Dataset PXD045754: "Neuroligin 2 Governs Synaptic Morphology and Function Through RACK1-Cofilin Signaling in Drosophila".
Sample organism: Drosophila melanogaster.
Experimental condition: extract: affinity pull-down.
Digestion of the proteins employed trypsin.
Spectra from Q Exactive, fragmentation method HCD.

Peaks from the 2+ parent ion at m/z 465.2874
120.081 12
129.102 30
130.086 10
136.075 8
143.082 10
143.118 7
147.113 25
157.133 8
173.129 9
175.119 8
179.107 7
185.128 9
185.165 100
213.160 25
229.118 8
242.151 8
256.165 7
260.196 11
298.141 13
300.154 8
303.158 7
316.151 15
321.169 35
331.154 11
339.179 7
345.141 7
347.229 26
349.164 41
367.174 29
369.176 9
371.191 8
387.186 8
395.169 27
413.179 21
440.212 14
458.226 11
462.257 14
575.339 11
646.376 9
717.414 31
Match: IVAALDSIK - near certain, 99%
PTMs: none
Molecular formula: C42H76N10O13
Explained intensity: 54%
Observed mass: 928.560 Da
Order taken from the database: I1-V2
Annotation: 129.102 (y1-H2O), 130.086 (y1-NH3), 147.113 (y1), 185.165 (a2), 213.160 (b2), 242.151 (internal VAA), 256.165 (internal AAL), 260.196 (y2), 298.141 (internal LDS-H2O), 300.154 (internal ALD), 316.151 (internal LDS), 347.229 (y3), 371.191 (internal AALD), 387.186 (internal ALDS), 462.257 (y4), 575.339 (y5), 646.376 (y6), 717.414 (y7)